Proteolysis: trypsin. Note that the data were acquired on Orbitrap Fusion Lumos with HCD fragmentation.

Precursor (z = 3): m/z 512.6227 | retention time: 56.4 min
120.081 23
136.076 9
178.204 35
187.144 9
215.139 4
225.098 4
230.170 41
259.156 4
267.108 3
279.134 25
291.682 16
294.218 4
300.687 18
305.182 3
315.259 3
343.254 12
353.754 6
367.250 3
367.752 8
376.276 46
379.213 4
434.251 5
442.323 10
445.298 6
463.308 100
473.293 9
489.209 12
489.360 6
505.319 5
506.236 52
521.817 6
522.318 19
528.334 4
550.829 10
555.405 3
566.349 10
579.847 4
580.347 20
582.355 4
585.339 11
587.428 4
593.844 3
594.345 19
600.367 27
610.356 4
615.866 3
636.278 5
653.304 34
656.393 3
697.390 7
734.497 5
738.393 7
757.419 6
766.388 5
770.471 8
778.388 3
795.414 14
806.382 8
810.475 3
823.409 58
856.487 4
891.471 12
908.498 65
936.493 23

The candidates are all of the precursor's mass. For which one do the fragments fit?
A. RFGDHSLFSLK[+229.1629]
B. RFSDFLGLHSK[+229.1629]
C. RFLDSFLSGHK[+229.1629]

B: RFSDFLGLHSK[+229.1629]. Compare the matched b and y ions: 2 for A, 10 for B and 3 for C.

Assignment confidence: almost certain
Assigned peaks:
mz,ion
120.08,immonium F
225.10,HS internal
230.17,cleaved tag
291.68,y3-H2O 2+
300.69,y3 2+
376.28,y1
445.30,y2-H2O
463.31,y2
489.21,b4-NH3
506.24,b4
582.36,y3-H2O
600.37,y3
636.28,b5-NH3
653.30,b5
738.39,a6
766.39,b6
770.47,y5
795.41,a7
806.38,b7-NH3
823.41,b7
908.50,a8
936.49,b8